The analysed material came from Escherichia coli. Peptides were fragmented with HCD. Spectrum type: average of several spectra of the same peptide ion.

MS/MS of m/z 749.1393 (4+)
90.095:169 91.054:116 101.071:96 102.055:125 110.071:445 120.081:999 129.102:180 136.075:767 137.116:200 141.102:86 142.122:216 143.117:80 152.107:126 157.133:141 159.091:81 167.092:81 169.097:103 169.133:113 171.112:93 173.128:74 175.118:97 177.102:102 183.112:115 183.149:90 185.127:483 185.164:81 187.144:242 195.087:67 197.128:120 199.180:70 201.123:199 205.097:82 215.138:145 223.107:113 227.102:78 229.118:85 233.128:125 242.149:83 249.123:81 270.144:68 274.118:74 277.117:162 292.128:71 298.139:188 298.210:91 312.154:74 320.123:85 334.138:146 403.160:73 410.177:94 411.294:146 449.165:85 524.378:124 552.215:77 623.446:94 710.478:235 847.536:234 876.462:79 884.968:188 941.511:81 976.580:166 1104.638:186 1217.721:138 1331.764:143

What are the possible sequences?
LTNGFEVTSYIGGEGHNLQEHSVILIR[Label:13C(6)15N(4)] (99%)

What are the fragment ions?
185.127 → y1
298.210 → y2
411.294 → y3
524.378 → y4
623.446 → y5
710.478 → y6
847.536 → y7
976.580 → y8
1104.638 → y9
1217.721 → y10
1331.764 → y11
884.968 → y16 2+
941.511 → y17 2+
215.138 → b2
876.462 → y16-NH3 2+
197.128 → b2-H2O
312.154 → b3-NH3
187.144 → a2
143.117 → int(IG-CO)
167.092 → int(GH-CO)
171.112 → int(IG)
173.128 → int(VT-CO)
177.102 → int(GF-CO)
183.112 → int(VT-H2O)
195.087 → int(GH)
201.123 → int(VT)
205.097 → int(GF)
229.118 → int(EV)
242.149 → int(LQ)
249.123 → int(FE-CO)
277.117 → int(FE)
334.138 → int(GFE)
101.071 → imm. Q
102.055 → imm. E
110.071 → imm. H
120.081 → imm. F
136.075 → imm. Y

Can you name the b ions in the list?
b2.

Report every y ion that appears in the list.
y1, y2, y3, y4, y5, y6, y7, y8, y9, y10, y11, y16 and y17.

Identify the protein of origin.
Small ribosomal subunit protein uS12 (rpsL, P0A7S3), residues 57 to 83.